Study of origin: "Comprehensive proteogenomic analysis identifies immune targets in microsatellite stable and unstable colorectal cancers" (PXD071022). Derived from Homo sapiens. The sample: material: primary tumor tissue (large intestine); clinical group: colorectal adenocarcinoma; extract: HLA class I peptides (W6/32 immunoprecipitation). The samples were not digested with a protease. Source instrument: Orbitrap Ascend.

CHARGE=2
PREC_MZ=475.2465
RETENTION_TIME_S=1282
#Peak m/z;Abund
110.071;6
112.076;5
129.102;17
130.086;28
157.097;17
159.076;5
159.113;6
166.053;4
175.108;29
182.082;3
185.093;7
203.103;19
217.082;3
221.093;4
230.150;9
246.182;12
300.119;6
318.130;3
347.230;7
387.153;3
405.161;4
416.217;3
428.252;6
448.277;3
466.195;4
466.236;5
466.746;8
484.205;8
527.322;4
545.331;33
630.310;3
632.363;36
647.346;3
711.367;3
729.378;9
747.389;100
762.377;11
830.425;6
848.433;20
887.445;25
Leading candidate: TTDSPTTKV (confidence 0.99)
Calculated mass: 948.4764 Da
Precursor mass error: +2.2 ppm
Share of listed intensity explained: 68%
Protein match: Inactive tyrosine-protein kinase PEAK1 (PEAK1, Q9H792)
Organism: Homo sapiens
Order taken from the database: K8-V9
Fragment matches:
y2	246.182
y3	347.230
y4	448.277
y5	545.331
y6	632.363
y7	747.389
y8	848.433
b2	203.103
b3	318.130
b4	405.161
y5-H2O	527.322
y7-H2O	729.378
y8-H2O	830.425
b2-H2O	185.093
b3-H2O	300.119
b4-H2O	387.153
b5-H2O	484.205
a2	175.108
precursor-H2O++	466.236
int(TD)	217.082
int(TK)	230.150
int(PTTK)	428.252